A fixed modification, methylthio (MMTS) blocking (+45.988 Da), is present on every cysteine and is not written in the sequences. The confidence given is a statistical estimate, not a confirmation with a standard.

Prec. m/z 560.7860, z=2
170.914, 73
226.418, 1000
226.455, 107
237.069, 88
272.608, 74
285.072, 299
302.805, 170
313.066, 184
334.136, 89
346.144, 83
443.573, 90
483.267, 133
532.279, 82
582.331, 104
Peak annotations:
483.27  y4
582.33  y5
313.07  b2
285.07  a2
Best match: CYLLVHQAK - very likely, 90%
Modifications: only the fixed ones
Mass error: +0.5 ppm
Bonds covered: 3 of 8
Protein: RNA cytosine C(5)-methyltransferase NSUN2 (NSUN2, Q08J23)
Protein's organism: Homo sapiens
Stretches of unproven order: C1-Y2, H6-K9

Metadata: The sample was taken from Homo sapiens. Proteins were digested with trypsin. Spectra from Q Exactive HF-X.